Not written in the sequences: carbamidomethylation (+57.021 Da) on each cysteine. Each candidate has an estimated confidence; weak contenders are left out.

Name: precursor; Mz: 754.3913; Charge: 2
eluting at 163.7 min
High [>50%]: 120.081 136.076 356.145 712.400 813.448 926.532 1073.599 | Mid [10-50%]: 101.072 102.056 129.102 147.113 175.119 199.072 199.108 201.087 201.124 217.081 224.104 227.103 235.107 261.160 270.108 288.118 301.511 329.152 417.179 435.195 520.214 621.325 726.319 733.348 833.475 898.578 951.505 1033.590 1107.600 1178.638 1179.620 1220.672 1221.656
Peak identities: y1+ = 175.12, y6+ = 712.40, y7+ = 813.45, y8+ = 926.53, y9+ = 1073.60, y10+ = 1220.67, b2+ = 217.08, b3+ = 288.12, b2-H2O+ = 199.07, b3-H2O+ = 270.11, b4-H2O+ = 417.18, a1+ = 102.06, internal TP = 199.11, internal PE = 227.10, internal FL = 261.16, imm. F = 120.08
Sequence: ESAFFLTPELTPR
Estimated confidence: very strong, 99%
Modifications: none
Formula: C70H106N16O21
Monoisotopic mass: 1506.7718 Da
Precursor error: -2.5 ppm
Matched intensity: 59%
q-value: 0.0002
From protein: MDM2 binding protein (MTBP, A0A8V0YAU3)
Residues: 624-636
Precursor neutral mass: 1506.768 Da

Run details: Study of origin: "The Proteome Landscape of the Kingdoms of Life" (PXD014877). Conditions of this sample: organism: Gallus gallus; fraction: high-pH fraction 7. The peptides come from proteins digested with trypsin. Acquisition details: instrument Q Exactive, fragmentation HCD.